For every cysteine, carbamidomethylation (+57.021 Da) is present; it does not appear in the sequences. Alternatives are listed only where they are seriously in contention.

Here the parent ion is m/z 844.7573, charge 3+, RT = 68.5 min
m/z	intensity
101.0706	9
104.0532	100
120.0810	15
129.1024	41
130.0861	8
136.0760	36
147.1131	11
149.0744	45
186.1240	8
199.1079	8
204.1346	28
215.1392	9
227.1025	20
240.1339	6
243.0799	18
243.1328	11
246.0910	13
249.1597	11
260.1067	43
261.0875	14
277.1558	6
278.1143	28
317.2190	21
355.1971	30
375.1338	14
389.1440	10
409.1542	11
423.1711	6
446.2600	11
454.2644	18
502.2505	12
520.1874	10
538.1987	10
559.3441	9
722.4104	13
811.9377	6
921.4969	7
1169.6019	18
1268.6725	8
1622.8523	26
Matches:
#1 MQYNMEIPEKVFTAQYLELGK 99%
Precursor mass error: +2.4 ppm
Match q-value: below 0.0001
Observed mass: 2531.250 Da
Matched peaks: {"y1": 147.1131, "y2": 204.1346, "y3": 317.2190, "y4": 446.2600, "y5": 559.3441, "y6": 722.4104, "y8": 921.4969, "y10": 1169.6019, "y11": 1268.6725, "y14": 1622.8523, "y14 2+": 811.9377, "b2": 260.1067, "b3": 423.1711, "y1-H2O": 129.1024, "y1-NH3": 130.0861, "y2-H2O": 186.1240, "b2-NH3": 243.0799, "b4-NH3": 520.1874, "int. PE-CO": 199.1079, "int. EI-CO": 215.1392, "int. PE": 227.1025, "int. EI": 243.1328, "int. NM": 246.0910, "int. YL-CO": 249.1597, "int. ME": 261.0875, "int. YL": 277.1558, "int. YN": 278.1143, "int. PEK": 355.1971, "int. NME": 375.1338, "int. YNM": 409.1542, "int. PEKV": 454.2644, "int. YNME": 538.1987, "Imm-Q": 101.0706, "Imm-M": 104.0532, "Imm-F": 120.0810, "Imm-Y": 136.0760}

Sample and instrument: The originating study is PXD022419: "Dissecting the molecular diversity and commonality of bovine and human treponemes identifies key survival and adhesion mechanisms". Sample conditions: material: cell pellet. For digestion, trypsin was used. Instrument used: Q Exactive.